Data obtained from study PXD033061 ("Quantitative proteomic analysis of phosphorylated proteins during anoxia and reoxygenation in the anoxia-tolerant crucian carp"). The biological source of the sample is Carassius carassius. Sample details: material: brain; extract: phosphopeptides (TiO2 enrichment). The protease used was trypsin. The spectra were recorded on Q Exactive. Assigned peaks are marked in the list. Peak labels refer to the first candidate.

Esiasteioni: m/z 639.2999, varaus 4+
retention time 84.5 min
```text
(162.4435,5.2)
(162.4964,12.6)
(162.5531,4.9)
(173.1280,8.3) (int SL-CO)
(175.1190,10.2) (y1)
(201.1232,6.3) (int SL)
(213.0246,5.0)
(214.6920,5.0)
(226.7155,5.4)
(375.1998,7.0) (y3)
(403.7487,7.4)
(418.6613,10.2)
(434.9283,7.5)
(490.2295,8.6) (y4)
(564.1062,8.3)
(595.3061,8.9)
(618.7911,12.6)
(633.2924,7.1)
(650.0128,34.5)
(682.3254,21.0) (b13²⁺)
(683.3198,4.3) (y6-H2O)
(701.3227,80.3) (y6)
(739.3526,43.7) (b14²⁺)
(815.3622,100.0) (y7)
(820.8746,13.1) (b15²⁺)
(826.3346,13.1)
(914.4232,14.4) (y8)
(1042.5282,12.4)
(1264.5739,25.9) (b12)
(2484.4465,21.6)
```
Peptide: DKMAGHSLGYGFVNYVNPNDAER
Reliability: 90%
Calculated monoisotopic mass: 2553.1707 Da
Explained intensity: 65%
Backbone bonds with an ion: 9 of 22
Measured neutral mass: 2553.170 Da